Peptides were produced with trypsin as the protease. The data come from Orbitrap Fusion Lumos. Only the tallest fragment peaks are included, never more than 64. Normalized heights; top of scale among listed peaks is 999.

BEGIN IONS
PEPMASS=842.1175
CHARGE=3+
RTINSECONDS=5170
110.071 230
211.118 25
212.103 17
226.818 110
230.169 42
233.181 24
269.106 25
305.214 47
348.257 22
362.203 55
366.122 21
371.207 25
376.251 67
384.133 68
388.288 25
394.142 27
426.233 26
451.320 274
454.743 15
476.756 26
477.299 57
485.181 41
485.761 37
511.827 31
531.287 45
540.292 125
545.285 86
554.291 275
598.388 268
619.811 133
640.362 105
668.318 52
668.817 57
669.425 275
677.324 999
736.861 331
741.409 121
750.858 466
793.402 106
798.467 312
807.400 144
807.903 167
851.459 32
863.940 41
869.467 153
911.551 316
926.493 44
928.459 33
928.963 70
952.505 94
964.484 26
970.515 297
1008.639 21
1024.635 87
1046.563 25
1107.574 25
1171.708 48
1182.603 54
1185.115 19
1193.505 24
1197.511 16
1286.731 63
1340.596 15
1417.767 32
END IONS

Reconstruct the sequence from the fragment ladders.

The precursor, m/z 842.1175 with charge state 3+, has neutral mass 2523.331 Da.

y series (read from the C-terminus; start 19.018, water plus a proton):
y1 451.320: +432.302 = K(+304.21)
y2 598.388: +147.068 = F
y3 669.425: +71.037 = A
y4 798.467: +129.042 = E
y5 911.551: +113.084 = L/I
y6 1024.635: +113.084 = L/I
y7 1171.708: +147.073 = F
y8 1286.731: +115.023 = D
y9 1417.767: +131.036 = M
Step from the final y ion to the whole peptide (MH+): 1106.57 = a stretch that the mass alone does not identify

b series, read from the N-terminus, beginning at a proton (1.007):
b1 376.251: +375.244 = A with the terminal +304.21
b2 477.299: +101.048 = T
b3 640.362: +163.063 = Y
b4 741.409: +101.047 = T
b5 869.467: +128.058 = Q
b6 970.515: +101.048 = T
b7 1107.574: +137.059 = H

Spectrum assigned to (+304.21)-ATYTQTHMDFIIEAFK(+304.21) (calc. 2523.333 Da). Telling L from I takes more than these masses.

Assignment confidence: 0.99
Explained peaks: 110.071 (Imm-H) | 269.106 (int. HM) | 305.214 (whole tag) | 348.257 (a1) | 376.251 (b1) | 384.133 (int. HMD) | 394.142 (int. MDF) | 451.320 (y1) | 477.299 (b2) | 485.181 (int. THMD) | 545.285 (b7-H2O++) | 554.291 (b7++) | 598.388 (y2) | 619.811 (b8++) | 640.362 (b3) | 668.318 (b9-H2O++) | 668.817 (b9-NH3++) | 669.425 (y3) | 677.324 (b9++) | 741.409 (b4) | 750.858 (b10++) | 798.467 (y4) | 807.400 (b11++) | 807.903 (b11++ iso1) | 851.459 (b5-H2O) | 863.940 (b12++) | 869.467 (b5) | 911.551 (y5) | 928.459 (b13++) | 928.963 (b13++ iso1) | 952.505 (b6-H2O) | 970.515 (b6) | 1024.635 (y6) | 1107.574 (b7) | 1171.708 (y7) | 1286.731 (y8) | 1417.767 (y9)